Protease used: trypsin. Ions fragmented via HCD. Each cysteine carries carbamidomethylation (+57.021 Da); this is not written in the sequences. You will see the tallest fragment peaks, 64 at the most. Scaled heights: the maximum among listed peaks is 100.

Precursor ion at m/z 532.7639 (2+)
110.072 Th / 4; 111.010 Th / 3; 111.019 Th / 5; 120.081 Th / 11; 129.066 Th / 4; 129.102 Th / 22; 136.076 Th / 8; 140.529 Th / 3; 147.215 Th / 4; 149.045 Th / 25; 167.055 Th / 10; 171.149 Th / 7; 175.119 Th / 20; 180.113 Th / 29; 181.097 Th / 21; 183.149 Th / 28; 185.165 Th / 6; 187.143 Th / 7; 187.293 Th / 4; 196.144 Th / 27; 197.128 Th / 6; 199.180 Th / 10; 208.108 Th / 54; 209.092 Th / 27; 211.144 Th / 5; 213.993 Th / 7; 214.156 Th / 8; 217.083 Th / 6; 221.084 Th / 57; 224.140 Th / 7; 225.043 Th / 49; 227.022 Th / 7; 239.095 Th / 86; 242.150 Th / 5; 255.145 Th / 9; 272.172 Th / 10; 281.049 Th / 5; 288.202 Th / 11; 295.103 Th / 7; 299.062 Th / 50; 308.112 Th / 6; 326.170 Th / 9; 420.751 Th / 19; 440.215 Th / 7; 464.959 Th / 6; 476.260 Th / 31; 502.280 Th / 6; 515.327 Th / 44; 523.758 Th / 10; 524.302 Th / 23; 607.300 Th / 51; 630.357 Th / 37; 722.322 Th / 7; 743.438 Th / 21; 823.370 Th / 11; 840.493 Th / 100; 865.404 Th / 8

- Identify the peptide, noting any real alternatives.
    QLTDMGFPR (0.99)

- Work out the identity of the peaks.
  175.119 -> y1, 272.172 -> y2, 476.260 -> y4, 607.300 -> y5, 722.322 -> y6, 823.370 -> y7, 242.150 -> b2, 255.145 -> y2-NH3, 224.140 -> b2-H2O, 326.170 -> b3-NH3, 440.215 -> b4-H2O, 214.156 -> a2, 523.758 -> precursor-H2O++, 120.081 -> imm F

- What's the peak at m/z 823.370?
  At m/z 823.370 the ion is y7, which denotes the last 7 residues (TDMGFPR), charge 1+.

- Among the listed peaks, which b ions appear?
  b2.

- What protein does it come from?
  Trinucleotide repeat-containing gene 6C protein (TNRC6C, Q9HCJ0), residues 1153 to 1161.

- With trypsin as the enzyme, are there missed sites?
  Count: 0.